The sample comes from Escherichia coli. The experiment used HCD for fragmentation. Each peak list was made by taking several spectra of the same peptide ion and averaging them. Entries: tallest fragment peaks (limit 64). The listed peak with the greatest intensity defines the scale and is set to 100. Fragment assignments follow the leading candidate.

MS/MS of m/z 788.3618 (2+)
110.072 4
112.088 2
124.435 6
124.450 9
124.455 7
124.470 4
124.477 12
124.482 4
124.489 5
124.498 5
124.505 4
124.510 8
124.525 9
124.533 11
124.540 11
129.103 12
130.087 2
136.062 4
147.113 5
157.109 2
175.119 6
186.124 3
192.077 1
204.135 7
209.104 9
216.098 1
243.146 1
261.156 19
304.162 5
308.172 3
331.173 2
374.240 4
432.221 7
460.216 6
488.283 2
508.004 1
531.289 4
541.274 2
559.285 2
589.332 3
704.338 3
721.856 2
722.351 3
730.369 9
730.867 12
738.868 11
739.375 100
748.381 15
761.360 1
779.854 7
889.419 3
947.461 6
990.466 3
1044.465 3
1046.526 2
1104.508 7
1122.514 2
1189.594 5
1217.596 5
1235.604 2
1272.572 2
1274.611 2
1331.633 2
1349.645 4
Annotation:
147.113,y1
204.135,y2
261.156,y3
374.240,y4
488.283,y5
331.173,b3
460.216,b4
559.285,b5
722.351,b6
129.103,y1-H2O
130.087,y1-NH3
186.124,y2-H2O
243.146,y3-H2O
541.274,b5-H2O
704.338,b6-H2O
761.360,b7-H2O
889.419,b8-H2O
990.466,b9-H3PO4
1104.508,b10-H3PO4
1217.596,b11-H3PO4
1274.611,b12-H3PO4
1331.633,b13-H3PO4
432.221,a4
531.289,a5
739.375,p-H3PO4 2+
779.854,p-NH3 2+
112.088,immonium R-NH3
Suggested sequence: RSSEVYGQT[Phospho]NIGGK
ID confidence: 90%
Other contenders: RSS[Phospho]EVYGQTNIGGK (confidence 5%)
The site of the modification is ambiguous.
Formula: C62H103N20O26P
Monoisotopic mass: 1574.7090 Da
Cleavages seen: 9 of 13
From protein: Glycerol kinase (glpK, P0A6F3)
Species: Escherichia coli
Order taken from the database: R1-S3, G7-T9